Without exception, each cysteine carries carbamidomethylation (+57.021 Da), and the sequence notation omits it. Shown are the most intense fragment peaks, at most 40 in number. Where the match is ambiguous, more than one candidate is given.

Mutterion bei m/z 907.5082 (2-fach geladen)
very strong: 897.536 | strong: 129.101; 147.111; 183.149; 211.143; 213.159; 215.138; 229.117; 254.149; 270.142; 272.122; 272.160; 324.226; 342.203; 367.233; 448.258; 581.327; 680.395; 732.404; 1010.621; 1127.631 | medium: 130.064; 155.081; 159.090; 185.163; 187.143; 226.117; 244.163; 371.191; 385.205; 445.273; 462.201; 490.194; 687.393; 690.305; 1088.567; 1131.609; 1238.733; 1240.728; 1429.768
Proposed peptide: GLTLLDLVQEGNIGLMK
Probability: 90%
Elemental formula: C80H140N20O25S | Calculated mass: 1813.0019 Da | Bonds covered: 6 of 16 | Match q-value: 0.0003 | Precursor neutral mass: 1813.002 Da | Residues the ladder does not order: G1-T3, L5-L7, V8-E10, G11-I13, G14-M16
Assignments:
| m/z | ion |
|---|---|
| 147.111 | y1 |
| 448.258 | y4 |
| 732.404 | y7 |
| 1088.567 | y10 |
| 1429.768 | y13 |
| 272.160 | b3 |
| 129.101 | y1-H2O |
| 254.149 | b3-H2O |
| 367.233 | b4-H2O |
| 244.163 | a3 |

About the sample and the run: The sample was taken from Nitrospira moscoviensis. Experimental condition: run type: fraction series; strain: M-1; genome: NZ_CP011801.1; material: cells; medium: NOB mineral salts medium with nitrite; setting: membrane bioreactor, steady state; extract: soluble protein fraction, high pH reversed-phase fractionated; fraction: high pH fraction 7. Proteins were proteolysed with trypsin. Measured on Q Exactive.